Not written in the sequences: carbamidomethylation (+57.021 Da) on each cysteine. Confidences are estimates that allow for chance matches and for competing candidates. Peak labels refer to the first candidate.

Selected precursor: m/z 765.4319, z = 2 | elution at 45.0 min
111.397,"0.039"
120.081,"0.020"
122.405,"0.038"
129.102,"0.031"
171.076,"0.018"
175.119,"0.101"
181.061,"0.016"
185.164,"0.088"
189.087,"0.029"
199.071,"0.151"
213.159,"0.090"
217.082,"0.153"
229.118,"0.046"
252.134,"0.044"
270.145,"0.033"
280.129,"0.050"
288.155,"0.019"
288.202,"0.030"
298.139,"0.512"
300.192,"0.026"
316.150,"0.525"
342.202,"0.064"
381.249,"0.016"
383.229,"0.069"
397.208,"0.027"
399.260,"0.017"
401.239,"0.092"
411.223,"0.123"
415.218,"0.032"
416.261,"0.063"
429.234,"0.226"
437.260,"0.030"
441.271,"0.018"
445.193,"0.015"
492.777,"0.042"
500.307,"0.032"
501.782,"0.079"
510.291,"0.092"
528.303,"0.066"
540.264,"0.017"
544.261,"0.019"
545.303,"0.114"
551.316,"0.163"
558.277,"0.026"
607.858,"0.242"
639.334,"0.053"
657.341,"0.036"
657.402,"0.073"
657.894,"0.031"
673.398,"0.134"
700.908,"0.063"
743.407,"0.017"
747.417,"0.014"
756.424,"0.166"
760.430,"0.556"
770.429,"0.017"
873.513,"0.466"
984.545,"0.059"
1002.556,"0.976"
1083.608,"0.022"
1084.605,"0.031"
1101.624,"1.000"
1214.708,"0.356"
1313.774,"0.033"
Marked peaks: {"1101.624": "y9", "1002.556": "y8", "760.430": "y6", "316.150": "b3", "298.139": "b3-H2O", "873.513": "y7", "1214.708": "y10", "607.858": "y10^2", "429.234": "b4", "756.424": "p-H2O^2", "551.316": "y9^2", "217.082": "b2", "199.071": "b2-H2O", "673.398": "y5", "411.223": "b4-H2O", "545.303": "y4", "175.119": "y1", "401.239": "a4", "510.291": "b5-H2O", "213.159": "int VI", "185.164": "int VI-CO", "501.782": "y8^2", "528.303": "b5", "342.202": "int IVE", "700.908": "y12^2", "416.261": "y3", "984.545": "y8-H2O", "639.334": "b6-H2O", "229.118": "int VE", "492.777": "y8-H2O^2", "657.341": "b6", "1313.774": "y11", "500.307": "a5", "1084.605": "y9-NH3", "288.202": "y2", "437.260": "y7^2", "189.087": "a2", "300.192": "int SVI", "1083.608": "y9-H2O", "288.155": "a3", "441.271": "int VIVE", "399.260": "int SVIV", "770.429": "b7", "743.407": "y6-NH3"}
Ranking:
#1 ESVIVEISKEQIR (near certain)
Share of listed intensity explained: 92%
Measured neutral mass: 1528.849 Da
Termini: one end was not made by the enzyme
Order not fixed by the main ion series: none

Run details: The sample: organism: Glycine max; material: soybean protein isolate; extract: alkaline extraction, acid precipitation, soluble at pH 7.2, ultrafiltration 3 kDa. Proteins were subjected to digestion with trypsin. Peptides were fragmented with HCD and the spectra were recorded on Orbitrap Exploris 480.